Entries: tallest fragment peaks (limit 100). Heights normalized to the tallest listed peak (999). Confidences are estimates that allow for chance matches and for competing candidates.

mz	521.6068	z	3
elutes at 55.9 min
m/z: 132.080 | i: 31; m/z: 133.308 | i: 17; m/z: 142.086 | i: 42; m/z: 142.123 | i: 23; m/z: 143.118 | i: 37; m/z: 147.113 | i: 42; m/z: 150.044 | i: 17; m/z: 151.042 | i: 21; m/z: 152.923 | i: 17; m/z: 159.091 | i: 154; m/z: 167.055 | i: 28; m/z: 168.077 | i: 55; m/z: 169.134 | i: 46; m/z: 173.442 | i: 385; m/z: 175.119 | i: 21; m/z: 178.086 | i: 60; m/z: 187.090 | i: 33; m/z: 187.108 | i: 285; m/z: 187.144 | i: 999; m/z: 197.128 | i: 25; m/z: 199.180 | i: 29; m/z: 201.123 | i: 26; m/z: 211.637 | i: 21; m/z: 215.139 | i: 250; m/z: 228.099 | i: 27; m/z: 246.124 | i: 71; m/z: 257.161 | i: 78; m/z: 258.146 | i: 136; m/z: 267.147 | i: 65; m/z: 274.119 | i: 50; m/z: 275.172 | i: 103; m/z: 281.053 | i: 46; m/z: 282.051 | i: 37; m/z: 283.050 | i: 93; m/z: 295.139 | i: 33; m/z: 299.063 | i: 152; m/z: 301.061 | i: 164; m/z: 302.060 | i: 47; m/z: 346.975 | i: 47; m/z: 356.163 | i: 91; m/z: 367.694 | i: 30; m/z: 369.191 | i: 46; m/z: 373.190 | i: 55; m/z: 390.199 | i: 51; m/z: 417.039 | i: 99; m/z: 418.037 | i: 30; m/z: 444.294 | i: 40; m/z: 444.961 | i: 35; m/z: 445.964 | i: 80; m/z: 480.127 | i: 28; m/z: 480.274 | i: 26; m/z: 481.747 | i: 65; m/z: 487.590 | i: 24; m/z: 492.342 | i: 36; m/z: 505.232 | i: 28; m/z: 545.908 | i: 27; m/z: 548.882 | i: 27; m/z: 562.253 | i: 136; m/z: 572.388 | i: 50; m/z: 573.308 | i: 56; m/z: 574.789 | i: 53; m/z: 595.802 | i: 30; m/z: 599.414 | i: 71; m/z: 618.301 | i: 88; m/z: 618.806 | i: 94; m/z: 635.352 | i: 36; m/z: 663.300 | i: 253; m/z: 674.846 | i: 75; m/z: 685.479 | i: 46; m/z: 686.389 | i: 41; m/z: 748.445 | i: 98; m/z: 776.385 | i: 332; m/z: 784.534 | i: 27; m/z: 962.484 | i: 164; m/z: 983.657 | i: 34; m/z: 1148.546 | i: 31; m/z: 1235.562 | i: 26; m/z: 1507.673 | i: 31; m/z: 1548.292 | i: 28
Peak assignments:
147.113  y1 +K
275.172  y2 +Q
390.199  y3 +D
505.232  y4 +D
562.253  y5 +G
663.300  y6 +T
776.385  y7 +L
962.484  y8 +K[+58.0055]
481.747  y8^2+
1148.546  y9 +W
574.789  y9^2+
618.301  y10^2+ +S
674.846  y11^2+ +I
215.139  b2 +TL
257.161  y2-18
258.146  y2-17
187.090  y3-17^2+
197.128  b2-18
187.144  a2
201.123  IS internal
246.124  SW-28 internal
274.119  SW internal
373.190  WK[+58.0055] internal
573.308  ISWK[+58.0055] internal
159.091  immonium W
618.806  y10^2+ iso1
Candidates, best first:
1) TLISWK[+58.0055]LTGDDQK: 75%
Observed mass: 1561.799 Da

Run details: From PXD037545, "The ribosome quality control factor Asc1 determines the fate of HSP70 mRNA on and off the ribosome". The sample material stems from Saccharomyces cerevisiae. The study asks how the ribosome quality control factor Asc1 controls the fate of HSP70 mRNA, and which proteins interact with Asc1. FLAG-tagged Asc1 was immunoprecipitated from yeast grown under heat shock or basal conditions and the co-purifying proteins were identified by LC-MS/MS. Only one heat-shock immunoprecipitation run is in this dataset. Conditions of this sample: strain: BY4741; material: cell lysate; genotype: Asc1-3xFLAG tagged; treatment: heat shock 42°C; time: 1 h; medium: YPD; extract: anti-FLAG immunoprecipitation. Protein cleavage by trypsin. Spectrometer: Orbitrap Fusion.